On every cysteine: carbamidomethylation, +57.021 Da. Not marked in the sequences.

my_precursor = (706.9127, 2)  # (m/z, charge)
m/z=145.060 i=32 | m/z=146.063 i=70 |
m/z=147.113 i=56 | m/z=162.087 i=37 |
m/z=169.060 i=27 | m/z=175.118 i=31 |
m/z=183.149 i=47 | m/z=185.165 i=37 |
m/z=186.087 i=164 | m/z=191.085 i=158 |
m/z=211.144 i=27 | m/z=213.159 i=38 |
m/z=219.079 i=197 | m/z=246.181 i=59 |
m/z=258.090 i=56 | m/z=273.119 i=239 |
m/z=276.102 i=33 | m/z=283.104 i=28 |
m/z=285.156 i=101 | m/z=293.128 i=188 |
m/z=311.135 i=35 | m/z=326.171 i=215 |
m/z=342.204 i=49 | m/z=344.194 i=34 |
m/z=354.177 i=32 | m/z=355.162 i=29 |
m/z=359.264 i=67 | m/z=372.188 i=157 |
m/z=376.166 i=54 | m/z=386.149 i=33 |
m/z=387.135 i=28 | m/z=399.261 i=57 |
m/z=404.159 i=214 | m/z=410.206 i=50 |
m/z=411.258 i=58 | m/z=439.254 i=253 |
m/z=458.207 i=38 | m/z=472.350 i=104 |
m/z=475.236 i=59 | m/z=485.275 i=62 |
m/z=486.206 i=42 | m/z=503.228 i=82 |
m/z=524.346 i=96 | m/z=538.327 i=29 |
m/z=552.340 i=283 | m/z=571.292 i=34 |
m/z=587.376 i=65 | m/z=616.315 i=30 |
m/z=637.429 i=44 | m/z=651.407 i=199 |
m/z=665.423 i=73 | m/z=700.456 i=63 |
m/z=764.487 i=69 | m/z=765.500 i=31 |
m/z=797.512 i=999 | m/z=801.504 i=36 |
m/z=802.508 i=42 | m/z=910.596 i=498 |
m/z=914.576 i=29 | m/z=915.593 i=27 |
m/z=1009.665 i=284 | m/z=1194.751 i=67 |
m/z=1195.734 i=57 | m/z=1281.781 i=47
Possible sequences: {"MSGQVLPLDLLVK": "near certain"}
Elemental formula: C64H113N15O18S; Calculated monoisotopic mass: 1411.8109 Da; Precursor error: -0.0 ppm; Explained intensity: 80%; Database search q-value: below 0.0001; Source protein: Long-chain fatty acid--CoA ligase (B9G79_03635, A0A1Z3N5G5); Residues: 310-322; Observed mass: 1411.811 Da
Assigned peaks:
m/z=145.060 i=32 id=internal-SG | m/z=146.063 i=70 id=unknown |
m/z=147.113 i=56 id=y1 | m/z=162.087 i=37 id=unknown |
m/z=169.060 i=27 id=unknown | m/z=175.118 i=31 id=unknown |
m/z=183.149 i=47 id=internal-LP-CO | m/z=185.165 i=37 id=internal-VL-CO |
m/z=186.087 i=164 id=internal-GQ | m/z=191.085 i=158 id=a2 |
m/z=211.144 i=27 id=internal-LP | m/z=213.159 i=38 id=internal-VL |
m/z=219.079 i=197 id=b2 | m/z=246.181 i=59 id=y2 |
m/z=258.090 i=56 id=b3-H2O | m/z=273.119 i=239 id=internal-SGQ |
m/z=276.102 i=33 id=b3 | m/z=283.104 i=28 id=unknown |
m/z=285.156 i=101 id=internal-GQV | m/z=293.128 i=188 id=unknown |
m/z=311.135 i=35 id=unknown | m/z=326.171 i=215 id=internal-PLD |
m/z=342.204 i=49 id=internal-LDL | m/z=344.194 i=34 id=unknown |
m/z=354.177 i=32 id=unknown | m/z=355.162 i=29 id=unknown |
m/z=359.264 i=67 id=y3 | m/z=372.188 i=157 id=internal-SGQV |
m/z=376.166 i=54 id=a4 | m/z=386.149 i=33 id=b4-H2O |
m/z=387.135 i=28 id=b4-NH3 | m/z=399.261 i=57 id=y7 2+ |
m/z=404.159 i=214 id=b4 | m/z=410.206 i=50 id=unknown |
m/z=411.258 i=58 id=unknown | m/z=439.254 i=253 id=internal-LPLD |
m/z=458.207 i=38 id=unknown | m/z=472.350 i=104 id=y4 |
m/z=475.236 i=59 id=a5 | m/z=485.275 i=62 id=unknown |
m/z=486.206 i=42 id=b5-NH3 | m/z=503.228 i=82 id=b5 |
m/z=524.346 i=96 id=unknown | m/z=538.327 i=29 id=unknown |
m/z=552.340 i=283 id=internal-PLDLL | m/z=571.292 i=34 id=unknown |
m/z=587.376 i=65 id=y5 | m/z=616.315 i=30 id=b6 |
m/z=637.429 i=44 id=unknown | m/z=651.407 i=199 id=internal-PLDLLV |
m/z=665.423 i=73 id=unknown | m/z=700.456 i=63 id=y6 |
m/z=764.487 i=69 id=unknown | m/z=765.500 i=31 id=unknown |
m/z=797.512 i=999 id=y7 | m/z=801.504 i=36 id=unknown |
m/z=802.508 i=42 id=unknown | m/z=910.596 i=498 id=y8 |
m/z=914.576 i=29 id=unknown | m/z=915.593 i=27 id=unknown |
m/z=1009.665 i=284 id=y9 | m/z=1194.751 i=67 id=y11 |
m/z=1195.734 i=57 id=unknown | m/z=1281.781 i=47 id=y12

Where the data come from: Digestion enzyme: trypsin. The fragmentation method was HCD.